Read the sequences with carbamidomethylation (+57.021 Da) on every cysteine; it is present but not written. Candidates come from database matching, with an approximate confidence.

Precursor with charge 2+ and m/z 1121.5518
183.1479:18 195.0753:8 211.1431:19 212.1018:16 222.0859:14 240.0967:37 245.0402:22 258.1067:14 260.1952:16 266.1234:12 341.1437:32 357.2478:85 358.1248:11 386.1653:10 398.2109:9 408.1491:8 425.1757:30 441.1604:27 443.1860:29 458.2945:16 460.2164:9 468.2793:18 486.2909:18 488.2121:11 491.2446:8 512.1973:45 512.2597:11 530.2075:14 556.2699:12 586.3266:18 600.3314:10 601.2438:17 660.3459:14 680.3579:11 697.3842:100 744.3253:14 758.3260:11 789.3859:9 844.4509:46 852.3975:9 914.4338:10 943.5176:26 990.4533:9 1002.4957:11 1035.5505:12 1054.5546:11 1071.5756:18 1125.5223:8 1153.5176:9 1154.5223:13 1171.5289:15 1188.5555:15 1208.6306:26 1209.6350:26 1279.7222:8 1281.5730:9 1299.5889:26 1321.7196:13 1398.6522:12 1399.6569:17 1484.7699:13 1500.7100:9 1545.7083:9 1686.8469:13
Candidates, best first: {"[Acetyl]-NTQGLSDYLHQVFPNEPLK": "probable, 90%"}
Error: -7.8 ppm
Bond coverage: 15 of 18
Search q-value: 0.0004
Protein's organism: Flavobacterium johnsoniae
Observed mass: 2241.089 Da
Matched peaks: 183.1479 int. PL-CO, 211.1431 int. PL, 212.1018 int. PN, 240.0967 b2-H2O, 258.1067 b2, 260.1952 y2, 266.1234 int. HQ, 341.1437 int. PNE, 357.2478 y3, 386.1653 b3, 425.1757 b4-H2O, 443.1860 b4, 468.2793 y4-H2O, 486.2909 y4, 488.2121 int. FPNE, 512.2597 int. HQVF, 556.2699 b5, 600.3314 y5, 680.3579 y6-NH3, 697.3842 y6, 758.3260 b7, 844.4509 y7, 943.5176 y8, 1054.5546 y9-NH3, 1071.5756 y9, 1153.5176 b10-H2O, 1171.5289 b10, 1208.6306 y10, 1209.6350 y10 M+1, 1281.5730 b11-H2O, 1299.5889 b11, 1321.7196 y11, 1398.6522 b12, 1399.6569 b12 M+1, 1484.7699 y12, 1686.8469 y14

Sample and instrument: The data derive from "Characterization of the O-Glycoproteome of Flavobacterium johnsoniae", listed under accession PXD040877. The sample comes from Flavobacterium johnsoniae UW101. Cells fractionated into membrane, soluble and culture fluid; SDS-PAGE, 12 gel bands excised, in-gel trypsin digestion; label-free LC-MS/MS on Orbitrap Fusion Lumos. Sample conditions: strain: UW101; material: soluble fraction; extract: SDS-PAGE gel bands, trypsin digest. Protease: trypsin. These spectra were measured on Orbitrap Fusion Lumos.